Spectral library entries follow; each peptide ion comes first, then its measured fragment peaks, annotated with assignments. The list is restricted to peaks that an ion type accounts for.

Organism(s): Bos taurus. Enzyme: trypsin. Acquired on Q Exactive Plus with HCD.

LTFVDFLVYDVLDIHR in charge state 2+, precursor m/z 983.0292
120.081 : 57 immonium F
136.076 : 12 immonium Y
175.119 : 35 y1
219.149 : 16 internal-FV-28
247.144 : 11 internal-FV
249.123 : 11 internal-TF
312.178 : 9 y2
344.197 : 63 b3-18
362.171 : 30 internal-FVD
362.209 : 11 b3
425.260 : 54 y3
540.289 : 13 y4
558.289 : 9 b5-18
576.300 : 11 b5
653.376 : 13 y5
752.442 : 49 y6
867.469 : 47 y7
1030.528 : 89 y8
1129.596 : 100 y9
1242.687 : 58 y10
1389.752 : 41 y11
1504.777 : 32 y12
Probability: 99%

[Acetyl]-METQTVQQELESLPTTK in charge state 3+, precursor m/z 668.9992
146.064 : 35 a1
147.113 : 5 y1
173.129 : 8 internal-TV-28
174.059 : 46 b1
185.092 : 12 internal-TT-18
201.123 : 4 internal-TV
203.102 : 5 internal-TT
212.103 : 10 internal-TQ-18
213.087 : 12 internal-ET-18
215.138 : 6 internal-EL-28
228.134 : 4 internal-VQ
230.114 : 19 internal-TQ
230.149 : 5 y2-18
231.097 : 4 internal-ET
240.098 : 14 internal-QE-18
243.134 : 7 internal-EL
248.160 : 14 y2
257.125 : 8 internal-QQ
258.108 : 11 internal-QE
303.101 : 25 b2
311.170 : 4 internal-QTV-18
313.150 : 9 internal-TQT-18
329.182 : 5 internal-QTV
331.161 : 6 internal-TQT
349.209 : 7 y3
386.134 : 4 b3-18
404.148 : 11 b3
428.251 : 14 y4-18
446.261 : 100 y4
514.197 : 6 b4-18
559.345 : 10 y5
564.300 : 7 y10-18^2
615.245 : 20 b5-18
628.331 : 8 y11-18^2
633.257 : 7 b5
646.377 : 41 y6
714.313 : 18 b6-18
757.411 : 10 y7-18
775.420 : 49 y7
888.505 : 32 y8
1017.548 : 12 y9
1128.579 : 5 y10-17
1145.604 : 8 y10
1256.640 : 6 y11-17
1273.661 : 8 y11
Probability: 99%